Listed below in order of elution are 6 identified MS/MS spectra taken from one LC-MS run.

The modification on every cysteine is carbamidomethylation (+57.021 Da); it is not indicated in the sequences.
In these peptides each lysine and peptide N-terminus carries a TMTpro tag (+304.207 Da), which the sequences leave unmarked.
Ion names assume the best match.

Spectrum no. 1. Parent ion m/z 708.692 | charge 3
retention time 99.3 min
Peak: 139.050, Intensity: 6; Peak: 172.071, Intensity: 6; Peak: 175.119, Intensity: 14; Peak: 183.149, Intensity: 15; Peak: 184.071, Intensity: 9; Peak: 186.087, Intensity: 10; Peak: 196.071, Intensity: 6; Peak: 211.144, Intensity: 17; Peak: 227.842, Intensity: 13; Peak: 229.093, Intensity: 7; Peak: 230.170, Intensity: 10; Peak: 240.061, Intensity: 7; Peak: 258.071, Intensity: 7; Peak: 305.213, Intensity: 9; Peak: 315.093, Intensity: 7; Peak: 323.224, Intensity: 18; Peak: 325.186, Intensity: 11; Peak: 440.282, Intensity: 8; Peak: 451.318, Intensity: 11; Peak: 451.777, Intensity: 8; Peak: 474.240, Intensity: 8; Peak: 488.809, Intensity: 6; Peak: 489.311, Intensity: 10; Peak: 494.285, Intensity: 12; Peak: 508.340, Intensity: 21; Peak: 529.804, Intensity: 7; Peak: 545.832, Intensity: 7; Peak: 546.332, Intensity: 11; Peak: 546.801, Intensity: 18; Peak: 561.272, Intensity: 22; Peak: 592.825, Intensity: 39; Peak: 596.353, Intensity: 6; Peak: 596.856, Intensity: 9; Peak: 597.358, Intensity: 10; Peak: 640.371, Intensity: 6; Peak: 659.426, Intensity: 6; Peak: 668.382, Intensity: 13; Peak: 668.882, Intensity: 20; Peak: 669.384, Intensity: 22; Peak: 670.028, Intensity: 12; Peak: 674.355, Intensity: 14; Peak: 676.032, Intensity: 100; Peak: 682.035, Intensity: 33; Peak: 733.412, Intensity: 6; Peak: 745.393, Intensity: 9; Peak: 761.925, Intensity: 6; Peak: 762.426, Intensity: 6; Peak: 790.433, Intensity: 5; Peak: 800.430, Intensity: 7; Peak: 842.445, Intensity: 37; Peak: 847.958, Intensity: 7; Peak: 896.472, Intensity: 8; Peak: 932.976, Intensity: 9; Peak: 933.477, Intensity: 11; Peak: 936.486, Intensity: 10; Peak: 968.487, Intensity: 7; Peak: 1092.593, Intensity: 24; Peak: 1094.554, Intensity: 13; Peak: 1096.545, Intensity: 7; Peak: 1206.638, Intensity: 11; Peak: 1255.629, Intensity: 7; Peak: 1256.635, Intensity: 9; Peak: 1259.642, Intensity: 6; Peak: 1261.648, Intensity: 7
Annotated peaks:
ion	m/z
y1 +R	175.119
y5	474.240
y6 +S	561.272
y7 +L	674.355
y8 +A	745.393
y9 +P	842.445
b9++	494.285
b10++ +A	529.804
y11-H3PO4	968.487
y13-H3PO4	1096.545
b7-NH3	800.430
b12-H3PO4++	592.825
b15-H3PO4++	733.412
prec-H3PO4+++	676.032
internal-GGG	172.071
internal-AGG	186.087
internal-GGGG	229.093
tag ion	305.213
Top candidate: RAGGGGGLGAGS(ph)PALSGGQGR
Certainty: 0.90
Alternative assignments: none close
PTMs: phosphorylation on S12 | Monoisotopic mass: 2123.0558 Da | Bonds covered: 8 of 20 | Taxon: Homo sapiens | Stretches of unproven order: R1-G9, G11-S12, G17-G20

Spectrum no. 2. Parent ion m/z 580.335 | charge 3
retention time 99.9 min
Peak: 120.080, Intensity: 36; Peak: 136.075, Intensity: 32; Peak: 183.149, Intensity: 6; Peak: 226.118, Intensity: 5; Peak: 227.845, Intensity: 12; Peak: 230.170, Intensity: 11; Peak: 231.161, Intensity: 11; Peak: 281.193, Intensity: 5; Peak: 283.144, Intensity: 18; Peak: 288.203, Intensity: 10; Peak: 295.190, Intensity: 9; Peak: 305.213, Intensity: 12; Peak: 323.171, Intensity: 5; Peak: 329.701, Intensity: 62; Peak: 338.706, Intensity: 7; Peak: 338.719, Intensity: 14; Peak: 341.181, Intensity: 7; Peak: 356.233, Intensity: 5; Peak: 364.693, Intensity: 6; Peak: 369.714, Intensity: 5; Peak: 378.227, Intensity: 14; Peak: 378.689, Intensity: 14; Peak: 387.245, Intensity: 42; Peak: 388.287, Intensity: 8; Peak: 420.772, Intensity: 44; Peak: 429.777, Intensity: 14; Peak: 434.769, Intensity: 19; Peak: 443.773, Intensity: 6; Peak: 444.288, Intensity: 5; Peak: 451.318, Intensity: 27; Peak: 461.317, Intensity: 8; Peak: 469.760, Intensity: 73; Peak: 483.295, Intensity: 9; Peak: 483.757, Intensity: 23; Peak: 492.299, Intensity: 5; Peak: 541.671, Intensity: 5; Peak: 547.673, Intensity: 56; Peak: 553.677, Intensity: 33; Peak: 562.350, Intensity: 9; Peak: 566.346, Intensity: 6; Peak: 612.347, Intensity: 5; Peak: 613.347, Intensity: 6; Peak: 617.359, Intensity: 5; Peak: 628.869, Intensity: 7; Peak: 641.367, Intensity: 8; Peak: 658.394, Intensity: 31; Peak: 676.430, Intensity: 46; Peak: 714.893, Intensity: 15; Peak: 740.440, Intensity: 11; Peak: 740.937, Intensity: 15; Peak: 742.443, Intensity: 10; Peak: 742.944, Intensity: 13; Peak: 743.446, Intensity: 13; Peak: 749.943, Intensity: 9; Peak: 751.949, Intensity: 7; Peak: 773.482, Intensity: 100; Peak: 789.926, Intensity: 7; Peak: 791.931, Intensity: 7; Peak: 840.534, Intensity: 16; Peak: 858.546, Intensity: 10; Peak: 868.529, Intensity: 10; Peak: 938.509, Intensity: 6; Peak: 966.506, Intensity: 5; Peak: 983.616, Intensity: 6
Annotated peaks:
ion	m/z
y1 +K	451.318
y3 +PQ	676.430
y3++	338.719
y4 +P	773.482
y4++	387.245
y6 +PL	983.616
b1 +R	461.317
b1++	231.161
b2++ +Q	295.190
b3++ +S(ph)	378.689
b5 +PL	966.506
b5++	483.757
y2-NH3	562.350
b3-H3PO4	658.394
b3-H3PO4++	329.701
b4-H3PO4++	378.227
b5-H3PO4	868.529
b5-H3PO4++	434.769
b6-H3PO4++	483.295
a5	938.509
prec-H3PO4+++	547.673
internal-PQ	226.118
internal-PPQ	323.171
tag ion	305.213
Top candidate: RQS(ph)PLPPQK
Certainty: 0.99
Alternative assignments: none close
PTMs: phosphorylation on S3 | Monoisotopic mass: 1737.9788 Da | Bonds covered: 6 of 8 | Taxon: Homo sapiens | Stretches of unproven order: P4-L5, P7-Q8

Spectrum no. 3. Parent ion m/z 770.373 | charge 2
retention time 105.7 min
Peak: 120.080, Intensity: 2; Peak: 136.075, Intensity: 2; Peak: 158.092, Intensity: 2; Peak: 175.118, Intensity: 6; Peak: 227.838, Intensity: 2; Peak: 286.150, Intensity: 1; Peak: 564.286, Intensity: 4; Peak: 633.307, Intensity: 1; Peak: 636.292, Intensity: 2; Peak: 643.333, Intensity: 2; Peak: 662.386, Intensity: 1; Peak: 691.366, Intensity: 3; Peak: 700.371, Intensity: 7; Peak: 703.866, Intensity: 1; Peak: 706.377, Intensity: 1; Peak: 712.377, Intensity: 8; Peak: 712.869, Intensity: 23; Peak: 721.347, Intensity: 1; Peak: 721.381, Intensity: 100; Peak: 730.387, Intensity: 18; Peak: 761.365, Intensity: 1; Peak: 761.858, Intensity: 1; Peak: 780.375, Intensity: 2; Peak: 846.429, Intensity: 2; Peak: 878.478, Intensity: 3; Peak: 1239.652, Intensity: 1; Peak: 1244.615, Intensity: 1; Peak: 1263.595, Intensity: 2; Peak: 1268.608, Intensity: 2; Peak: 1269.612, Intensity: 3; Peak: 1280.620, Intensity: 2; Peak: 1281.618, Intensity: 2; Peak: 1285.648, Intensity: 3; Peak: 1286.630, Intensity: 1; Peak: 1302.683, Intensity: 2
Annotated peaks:
ion	m/z
y1 +R	175.118
y6	564.286
b3 +SNR	662.386
y1-NH3	158.092
y3-NH3	286.150
y7-H3PO4	633.307
y8-H3PO4	780.375
b5-H3PO4	878.478
prec-H3PO4++	721.381
prec-H2O++	761.365
prec-NH3++	761.858
imm(F)	120.080
Top candidate: SNRFS(ph)GGFGAR
Certainty: 0.90
Alternative assignments: none close
PTMs: phosphorylation on S5 | Monoisotopic mass: 1538.7316 Da | Bonds covered: 3 of 10 | Taxon: Homo sapiens | Stretches of unproven order: S1-R3, F4-S5, G6-A10

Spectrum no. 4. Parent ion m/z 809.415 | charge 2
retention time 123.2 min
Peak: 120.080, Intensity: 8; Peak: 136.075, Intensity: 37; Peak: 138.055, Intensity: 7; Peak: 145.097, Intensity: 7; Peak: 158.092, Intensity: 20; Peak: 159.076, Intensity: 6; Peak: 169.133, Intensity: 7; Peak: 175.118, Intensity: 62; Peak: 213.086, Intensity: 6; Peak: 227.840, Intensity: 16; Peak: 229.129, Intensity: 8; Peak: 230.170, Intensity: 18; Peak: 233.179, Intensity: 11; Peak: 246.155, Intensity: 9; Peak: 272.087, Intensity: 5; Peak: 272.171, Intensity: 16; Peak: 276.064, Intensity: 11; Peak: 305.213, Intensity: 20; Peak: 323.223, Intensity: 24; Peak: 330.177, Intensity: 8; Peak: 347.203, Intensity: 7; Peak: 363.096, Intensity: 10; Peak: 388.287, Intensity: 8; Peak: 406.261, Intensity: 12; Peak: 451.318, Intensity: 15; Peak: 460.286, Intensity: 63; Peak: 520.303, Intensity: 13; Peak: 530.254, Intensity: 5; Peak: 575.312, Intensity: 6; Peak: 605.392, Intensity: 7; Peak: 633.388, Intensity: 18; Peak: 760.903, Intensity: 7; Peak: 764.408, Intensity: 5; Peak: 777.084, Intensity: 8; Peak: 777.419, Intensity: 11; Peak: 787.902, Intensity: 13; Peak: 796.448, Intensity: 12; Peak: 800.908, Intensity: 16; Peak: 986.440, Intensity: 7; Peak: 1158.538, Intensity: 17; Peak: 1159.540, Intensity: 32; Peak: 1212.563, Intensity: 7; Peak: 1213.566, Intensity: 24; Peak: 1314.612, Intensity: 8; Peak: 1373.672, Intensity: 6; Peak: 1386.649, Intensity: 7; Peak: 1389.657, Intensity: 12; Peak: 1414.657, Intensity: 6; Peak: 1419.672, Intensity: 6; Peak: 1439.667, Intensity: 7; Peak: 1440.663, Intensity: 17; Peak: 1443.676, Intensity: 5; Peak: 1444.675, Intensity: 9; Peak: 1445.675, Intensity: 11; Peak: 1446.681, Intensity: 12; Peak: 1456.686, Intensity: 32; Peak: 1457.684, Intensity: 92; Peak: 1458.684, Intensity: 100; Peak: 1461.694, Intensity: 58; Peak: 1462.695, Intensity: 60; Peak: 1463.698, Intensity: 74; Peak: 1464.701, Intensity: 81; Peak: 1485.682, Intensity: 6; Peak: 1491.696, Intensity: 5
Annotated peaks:
ion	m/z
y1 +R	175.118
y2 +A	246.155
y3 +T	347.203
y4 +I	460.286
y5 +D	575.312
y11	1212.563
b1 +T	406.261
b3 +GG	520.303
b4 +L	633.388
b5 +Y	796.448
b8 +SCD	1158.538
y1-NH3	158.092
y2-NH3	229.129
y3-NH3	330.177
a4	605.392
internal-SCD	363.096
imm(Y)	136.075
tag ion	305.213
Top candidate: TGGLYSCDITAR
Certainty: 0.99
Alternative assignments: none close
PTMs: only the fixed ones | Monoisotopic mass: 1616.8153 Da | Bonds covered: 9 of 11 | Taxon: Homo sapiens | Stretches of unproven order: S6-C7

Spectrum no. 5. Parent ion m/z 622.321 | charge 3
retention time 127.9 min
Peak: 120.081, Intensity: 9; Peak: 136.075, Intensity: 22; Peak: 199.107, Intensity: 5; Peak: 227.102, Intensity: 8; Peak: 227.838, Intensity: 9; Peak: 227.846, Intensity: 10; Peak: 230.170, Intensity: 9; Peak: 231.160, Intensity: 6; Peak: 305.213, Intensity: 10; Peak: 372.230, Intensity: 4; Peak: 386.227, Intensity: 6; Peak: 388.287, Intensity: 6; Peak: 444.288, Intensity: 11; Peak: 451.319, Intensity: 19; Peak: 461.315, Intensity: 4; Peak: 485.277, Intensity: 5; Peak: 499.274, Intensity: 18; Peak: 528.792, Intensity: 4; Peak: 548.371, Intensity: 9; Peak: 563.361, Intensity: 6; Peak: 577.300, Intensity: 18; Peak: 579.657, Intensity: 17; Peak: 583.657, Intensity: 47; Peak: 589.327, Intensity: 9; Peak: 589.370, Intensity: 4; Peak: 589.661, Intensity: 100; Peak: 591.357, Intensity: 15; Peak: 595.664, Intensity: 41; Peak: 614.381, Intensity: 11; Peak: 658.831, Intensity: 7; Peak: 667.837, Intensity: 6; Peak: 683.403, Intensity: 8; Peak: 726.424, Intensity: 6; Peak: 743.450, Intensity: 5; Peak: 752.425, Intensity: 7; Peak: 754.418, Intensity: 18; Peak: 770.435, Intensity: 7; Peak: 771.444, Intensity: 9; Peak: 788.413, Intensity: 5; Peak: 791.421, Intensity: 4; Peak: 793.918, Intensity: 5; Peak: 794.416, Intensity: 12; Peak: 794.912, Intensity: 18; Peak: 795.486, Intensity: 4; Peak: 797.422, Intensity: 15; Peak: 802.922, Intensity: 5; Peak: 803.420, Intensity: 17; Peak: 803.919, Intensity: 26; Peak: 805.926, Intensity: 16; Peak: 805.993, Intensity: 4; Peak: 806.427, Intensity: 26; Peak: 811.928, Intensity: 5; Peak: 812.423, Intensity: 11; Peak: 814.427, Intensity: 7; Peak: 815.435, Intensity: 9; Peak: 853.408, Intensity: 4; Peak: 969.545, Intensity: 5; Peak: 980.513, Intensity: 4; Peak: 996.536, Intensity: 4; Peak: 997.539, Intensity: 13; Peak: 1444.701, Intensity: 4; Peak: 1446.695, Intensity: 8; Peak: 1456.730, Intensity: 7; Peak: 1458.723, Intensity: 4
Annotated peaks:
ion	m/z
y1 +K	451.319
y2 +Y	614.381
b1 +R	461.315
b1++	231.160
b3 +FY	771.444
b3++	386.227
b5 +PE	997.539
b5++	499.274
y3-H3PO4	683.403
y4-H3PO4	770.435
y6-H3PO4	996.536
b2-NH3	591.357
b3-NH3	754.418
b5-NH3	980.513
b7-H3PO4++	577.300
b8-H3PO4++	658.831
a3	743.450
a5	969.545
prec-H3PO4+++	589.661
internal-PE-CO	199.107
internal-PE	227.102
imm(F)	120.081
imm(Y)	136.075
tag ion	305.213
Top candidate: RFYPESS(ph)YK
Certainty: 0.90
Alternative assignments: RFYPES(ph)SYK, probability 0.10
The site of the modification is ambiguous.
PTMs: phosphorylation on S7 | Monoisotopic mass: 1863.9417 Da | Bonds covered: 5 of 8 | Taxon: Homo sapiens | Stretches of unproven order: F2-Y3, P4-E5, S6-S7

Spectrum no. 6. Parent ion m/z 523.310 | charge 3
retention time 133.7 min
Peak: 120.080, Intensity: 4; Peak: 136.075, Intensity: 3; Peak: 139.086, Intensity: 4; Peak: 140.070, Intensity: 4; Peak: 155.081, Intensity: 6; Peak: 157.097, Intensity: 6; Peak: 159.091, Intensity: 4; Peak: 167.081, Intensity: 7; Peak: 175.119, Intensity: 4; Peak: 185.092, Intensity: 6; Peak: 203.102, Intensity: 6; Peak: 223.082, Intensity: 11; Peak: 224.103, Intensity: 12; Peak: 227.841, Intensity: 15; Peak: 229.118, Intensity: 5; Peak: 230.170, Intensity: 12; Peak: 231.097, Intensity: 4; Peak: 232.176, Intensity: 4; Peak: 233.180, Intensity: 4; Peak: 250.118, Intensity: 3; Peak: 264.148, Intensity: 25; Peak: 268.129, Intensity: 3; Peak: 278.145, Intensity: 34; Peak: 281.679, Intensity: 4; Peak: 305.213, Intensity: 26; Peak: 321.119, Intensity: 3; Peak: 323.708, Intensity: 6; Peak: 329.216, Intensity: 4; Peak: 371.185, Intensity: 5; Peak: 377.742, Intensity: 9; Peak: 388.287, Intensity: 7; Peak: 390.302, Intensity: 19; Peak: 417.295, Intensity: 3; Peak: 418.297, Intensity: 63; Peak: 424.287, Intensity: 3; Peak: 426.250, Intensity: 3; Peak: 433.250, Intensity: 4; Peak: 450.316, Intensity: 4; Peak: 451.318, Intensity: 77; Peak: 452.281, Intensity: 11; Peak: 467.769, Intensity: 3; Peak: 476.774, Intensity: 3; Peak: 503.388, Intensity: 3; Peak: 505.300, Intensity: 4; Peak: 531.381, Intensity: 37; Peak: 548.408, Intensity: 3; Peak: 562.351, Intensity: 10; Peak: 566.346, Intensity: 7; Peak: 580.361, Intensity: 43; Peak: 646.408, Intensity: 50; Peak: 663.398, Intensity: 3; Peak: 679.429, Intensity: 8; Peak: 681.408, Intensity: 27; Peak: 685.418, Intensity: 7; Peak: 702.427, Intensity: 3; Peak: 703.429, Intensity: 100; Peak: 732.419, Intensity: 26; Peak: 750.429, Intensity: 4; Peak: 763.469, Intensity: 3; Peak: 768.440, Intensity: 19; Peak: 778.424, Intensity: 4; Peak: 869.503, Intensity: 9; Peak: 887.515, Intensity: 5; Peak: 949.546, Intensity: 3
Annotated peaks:
ion	m/z
y1 +K	451.318
y2 +E	580.361
y3 +T	681.408
y4 +S	768.440
y5++ +P	433.250
b1 +L	418.297
b2 +L	531.381
b3 +D	646.408
b4 +G	703.429
b6 +PS	887.515
y2-H2O	562.351
y2-H2O++	281.679
y3-H2O	663.398
y4-H2O	750.429
b4-H2O	685.418
b6-H2O	869.503
a1	390.302
a2	503.388
internal-GP	155.081
internal-PS-CO	157.097
internal-PS-H2O	167.081
internal-PS	185.092
internal-TE-CO	203.102
internal-LD	229.118
internal-TE	231.097
tag ion	305.213
Top candidate: LLDGPSTEK
Certainty: 0.99
Alternative assignments: none close
PTMs: only the fixed ones | Monoisotopic mass: 1566.9114 Da | Bonds covered: 8 of 8 | Taxon: Homo sapiens | Stretches of unproven order: none

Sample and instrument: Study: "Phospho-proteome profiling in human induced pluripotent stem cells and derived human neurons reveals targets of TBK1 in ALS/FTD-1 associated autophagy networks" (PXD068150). Species of origin: Homo sapiens. Experimental condition: method: TMTpro 18-plex, Orbitrap HCD MS2. Proteins were cut into peptides with trypsin. Peptide fragmentation: HCD.